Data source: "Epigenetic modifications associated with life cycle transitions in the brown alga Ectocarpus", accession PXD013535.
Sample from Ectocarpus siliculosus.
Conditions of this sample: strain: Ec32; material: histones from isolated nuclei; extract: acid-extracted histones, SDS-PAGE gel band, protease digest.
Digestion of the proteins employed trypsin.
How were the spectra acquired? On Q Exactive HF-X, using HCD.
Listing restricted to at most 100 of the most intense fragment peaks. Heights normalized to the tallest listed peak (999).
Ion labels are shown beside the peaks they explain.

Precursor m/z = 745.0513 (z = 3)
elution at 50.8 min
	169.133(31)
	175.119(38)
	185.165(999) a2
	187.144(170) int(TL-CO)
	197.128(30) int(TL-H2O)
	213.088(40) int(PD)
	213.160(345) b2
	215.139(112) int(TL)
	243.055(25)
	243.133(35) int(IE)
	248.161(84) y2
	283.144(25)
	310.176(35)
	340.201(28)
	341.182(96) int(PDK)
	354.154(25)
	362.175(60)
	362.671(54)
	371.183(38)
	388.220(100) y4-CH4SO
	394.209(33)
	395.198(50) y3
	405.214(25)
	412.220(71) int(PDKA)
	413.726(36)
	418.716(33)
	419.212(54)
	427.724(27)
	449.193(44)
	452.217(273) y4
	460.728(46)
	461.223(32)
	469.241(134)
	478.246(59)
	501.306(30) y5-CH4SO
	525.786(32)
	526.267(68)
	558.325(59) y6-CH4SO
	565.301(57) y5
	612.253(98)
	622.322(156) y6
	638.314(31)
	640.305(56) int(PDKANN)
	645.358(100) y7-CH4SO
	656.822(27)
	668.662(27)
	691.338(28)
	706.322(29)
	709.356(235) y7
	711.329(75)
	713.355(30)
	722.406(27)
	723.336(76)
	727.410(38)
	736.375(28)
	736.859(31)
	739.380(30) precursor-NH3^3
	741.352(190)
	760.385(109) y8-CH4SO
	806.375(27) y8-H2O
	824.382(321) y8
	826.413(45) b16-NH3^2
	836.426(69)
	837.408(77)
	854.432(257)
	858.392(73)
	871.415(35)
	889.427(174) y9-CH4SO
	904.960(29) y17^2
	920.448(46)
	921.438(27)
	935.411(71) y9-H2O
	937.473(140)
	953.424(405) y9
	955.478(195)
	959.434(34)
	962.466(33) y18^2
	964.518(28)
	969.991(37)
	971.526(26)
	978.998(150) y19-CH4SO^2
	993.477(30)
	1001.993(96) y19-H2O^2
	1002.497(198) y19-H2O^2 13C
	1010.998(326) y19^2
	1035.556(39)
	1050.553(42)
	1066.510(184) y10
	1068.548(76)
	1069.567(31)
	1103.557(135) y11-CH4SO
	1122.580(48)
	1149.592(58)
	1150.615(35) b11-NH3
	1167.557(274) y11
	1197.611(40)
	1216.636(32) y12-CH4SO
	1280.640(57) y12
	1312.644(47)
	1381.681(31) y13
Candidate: VIPDKANNTLTIEDSGIGM[Oxidation]TK
Confidence: 99%
Runners-up: none in contention
Calculated monoisotopic mass: 2232.1308 Da; Precursor mass error: +0.6 ppm; Matched intensity: 65%; Bond coverage: 15 of 20; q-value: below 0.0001; Protein match: Heat shock protein 90 (HSP2, D7FJU9); Residues: 75-95; Taxon: Ectocarpus siliculosus; Measured neutral mass: 2232.132 Da; Order taken from the database: V1-I2, K5-N8, T20-K21